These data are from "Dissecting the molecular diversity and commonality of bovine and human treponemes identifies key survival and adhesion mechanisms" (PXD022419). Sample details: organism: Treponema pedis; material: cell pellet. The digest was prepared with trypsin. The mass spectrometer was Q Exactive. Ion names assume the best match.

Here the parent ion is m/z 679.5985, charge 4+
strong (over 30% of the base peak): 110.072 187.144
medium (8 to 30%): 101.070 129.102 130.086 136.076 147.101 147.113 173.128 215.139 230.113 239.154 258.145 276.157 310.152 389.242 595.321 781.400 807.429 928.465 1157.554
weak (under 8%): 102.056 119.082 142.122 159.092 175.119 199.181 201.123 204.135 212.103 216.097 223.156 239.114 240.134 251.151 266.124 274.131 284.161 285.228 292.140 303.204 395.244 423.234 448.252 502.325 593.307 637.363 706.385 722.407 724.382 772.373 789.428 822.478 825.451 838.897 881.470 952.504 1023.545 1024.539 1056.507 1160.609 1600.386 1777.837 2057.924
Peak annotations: 187.144 = a2, 110.072 = H immonium, 310.152 = ATH internal, 173.128 = LS-CO internal, 147.113 = y1, 215.139 = b2, 136.076 = Y immonium, 129.102 = y1-H2O, 389.242 = y3, 258.145 = y2-H2O, 130.086 = y1-NH3, 807.429 = b8-H2O, 276.157 = y2, 201.123 = LS internal, 423.234 = IATH internal, 292.140 = ATH-H2O internal, 1777.837 = y16, 722.407 = y6, 637.363 = b6, 102.056 = E immonium, 1160.609 = y10, 1023.545 = y9, 239.114 = TH internal, 251.151 = HL internal, 223.156 = HL-CO internal, 706.385 = b7-H2O, 502.325 = y4, 952.504 = y8, 216.097 = TN internal, 838.897 = y15(2+), 825.451 = b8
Likeliest peptide: TIATHLSTLTNDSAEHAMVGYILEK
ID confidence: near certain
Formula: C118H191N31O40S; Monoisotopic mass: 2714.3585 Da; Error: +2.3 ppm; Share of listed intensity explained: 62%; Bond coverage: 13 of 24; Protein: Nucleotidyl transferase domain-containing protein (TPE_0728, S6A852); Residues: 133-157